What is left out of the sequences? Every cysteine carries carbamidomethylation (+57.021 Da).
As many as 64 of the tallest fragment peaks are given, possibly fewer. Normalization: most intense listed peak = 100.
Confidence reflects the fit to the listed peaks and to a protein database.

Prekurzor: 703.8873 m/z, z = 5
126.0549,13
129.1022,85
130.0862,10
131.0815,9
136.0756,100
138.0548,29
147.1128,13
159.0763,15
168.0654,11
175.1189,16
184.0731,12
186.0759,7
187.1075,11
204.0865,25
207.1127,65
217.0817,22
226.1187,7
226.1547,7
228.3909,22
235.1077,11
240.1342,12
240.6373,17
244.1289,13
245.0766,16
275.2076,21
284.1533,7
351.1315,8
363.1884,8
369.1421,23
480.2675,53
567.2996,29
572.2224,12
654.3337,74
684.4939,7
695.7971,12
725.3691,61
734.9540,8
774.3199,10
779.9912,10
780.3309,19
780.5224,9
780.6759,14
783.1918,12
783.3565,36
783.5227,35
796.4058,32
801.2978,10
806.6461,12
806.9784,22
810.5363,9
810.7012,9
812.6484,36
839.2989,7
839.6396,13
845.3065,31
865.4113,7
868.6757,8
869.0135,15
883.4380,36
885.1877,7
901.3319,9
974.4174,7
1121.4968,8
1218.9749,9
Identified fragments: y1 +R = 175.1189 | y4 +PAH = 480.2675 | y4(2+) = 240.6373 | y5 +S = 567.2996 | y5(2+) = 284.1533 | y6 +S = 654.3337 | y7 +A = 725.3691 | y7(2+) = 363.1884 | y8 +A = 796.4058 | y9 +S = 883.4380 | b2 +KD = 244.1289 | b23(3+) = 845.3065 | b2-H2O = 226.1187
Leading candidate: KDTDGS(ph)RPSSALS(ph)SRS(ph)DDGGTTDVSAASSPAHR
Certainty: 10%
Competing matches: KDTDGS(ph)RPSS(ph)ALS(ph)SRSDDGGTTDVSAASSPAHR (10%); KDTDGS(ph)RPSSALS(ph)S(ph)RSDDGGTTDVSAASSPAHR (10%); KDTDGS(ph)RPS(ph)SALS(ph)SRSDDGGTTDVSAASSPAHR (10%); something else (60%)

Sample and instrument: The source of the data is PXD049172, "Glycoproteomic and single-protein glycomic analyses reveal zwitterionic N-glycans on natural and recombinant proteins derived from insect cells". Species listed for the study: Spodoptera frugiperda and Trichoplusia ni. Protease: trypsin. Spectrometer: Orbitrap Exploris 480.